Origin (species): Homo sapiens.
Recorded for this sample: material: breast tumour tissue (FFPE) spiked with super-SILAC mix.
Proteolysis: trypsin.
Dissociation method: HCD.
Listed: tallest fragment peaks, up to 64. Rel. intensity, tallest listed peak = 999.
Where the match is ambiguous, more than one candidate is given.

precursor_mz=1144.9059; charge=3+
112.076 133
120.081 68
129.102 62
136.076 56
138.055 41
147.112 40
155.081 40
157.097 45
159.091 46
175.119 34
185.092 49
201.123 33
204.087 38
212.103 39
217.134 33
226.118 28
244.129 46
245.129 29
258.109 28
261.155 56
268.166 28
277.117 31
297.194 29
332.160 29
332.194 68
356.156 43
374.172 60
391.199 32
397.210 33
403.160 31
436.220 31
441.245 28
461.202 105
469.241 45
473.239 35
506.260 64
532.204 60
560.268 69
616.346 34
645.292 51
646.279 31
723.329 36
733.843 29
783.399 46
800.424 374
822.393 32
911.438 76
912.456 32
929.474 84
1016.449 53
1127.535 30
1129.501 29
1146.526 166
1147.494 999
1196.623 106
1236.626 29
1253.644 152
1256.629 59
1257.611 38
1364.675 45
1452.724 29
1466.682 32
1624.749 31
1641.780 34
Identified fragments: 147.112 is y1; 261.155 is y2; 332.194 is y3; 616.346 is y6; 800.424 is y8; 929.474 is y9; 1196.623 is y12; 1253.644 is y13; 1452.724 is y15; 185.092 is b2; 332.160 is b3; 461.202 is b4; 560.268 is b5; 723.329 is b6; 822.393 is b7; 129.102 is y1-H2O; 244.129 is y2-NH3; 783.399 is y8-NH3; 1236.626 is y13-NH3; 1364.675 is y14-NH3; 157.097 is a2; 212.103 is GPG internal; 268.166 is PGL internal; 356.156 is PSGN internal; 374.172 is PFE internal; 397.210 is PGLE internal; 469.241 is PSGNI internal; 473.239 is PFEV internal; 120.081 is imm(F); 136.076 is imm(Y)
Best candidate: SPFEVYVDK[Acetyl]SQGDASKVTAQGPGLEPSGNIANK
Confidence in the match: 60%
Other possibilities: SPFEVYVDKSQGDASK[Acetyl]VTAQGPGLEPSGNIANK (confidence 30%)
Source protein: Filamin-A (FLNA, P21333); Protein positions: 368-400; Species: Homo sapiens; Observed mass: 3431.696 Da